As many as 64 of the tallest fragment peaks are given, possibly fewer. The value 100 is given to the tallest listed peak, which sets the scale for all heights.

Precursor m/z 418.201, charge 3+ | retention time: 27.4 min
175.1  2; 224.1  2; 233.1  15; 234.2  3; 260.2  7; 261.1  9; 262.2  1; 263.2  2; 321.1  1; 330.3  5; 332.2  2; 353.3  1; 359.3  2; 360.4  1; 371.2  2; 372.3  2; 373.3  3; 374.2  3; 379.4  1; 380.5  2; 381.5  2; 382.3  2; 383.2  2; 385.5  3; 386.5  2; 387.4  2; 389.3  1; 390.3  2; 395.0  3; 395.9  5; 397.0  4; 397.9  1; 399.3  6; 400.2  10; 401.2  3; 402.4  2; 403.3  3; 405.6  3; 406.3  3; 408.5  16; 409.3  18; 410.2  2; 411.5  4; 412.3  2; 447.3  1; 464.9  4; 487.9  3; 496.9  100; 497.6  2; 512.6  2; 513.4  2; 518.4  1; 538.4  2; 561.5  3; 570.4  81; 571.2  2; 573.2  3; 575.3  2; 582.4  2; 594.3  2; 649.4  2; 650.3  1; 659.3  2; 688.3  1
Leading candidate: IFGM(ox)EPDDKGK (confidence 99%)
Elemental formula: C54H85N13O19S
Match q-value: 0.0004
Protein match: Elongation factor G (EF-G) (fusA1, Q18CA6)
Protein positions: 578-588
Organism: Clostridioides difficile
Observed mass: 1251.581 Da
Fragment matches: 330.3 -> y6^2, 496.9 -> y9^2, 570.4 -> y10^2, 261.1 -> b2, 233.1 -> a2 or b4^2

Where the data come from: The origin of the sample is Clostridioides difficile 630. Recorded for this sample: strain: 630Δerm; material: cells; extract: cytosolic protein fraction; medium: brain heart infusion (BHI) complex medium; time: early stationary phase; internal standard: 15N-labelled cells grown on 15N-CDCM. Digestion enzyme: trypsin. The fragmentation method was CID, and the measurements were made on LTQ Orbitrap Velos. The fragment scans are low resolution (about ±0.5 m/z).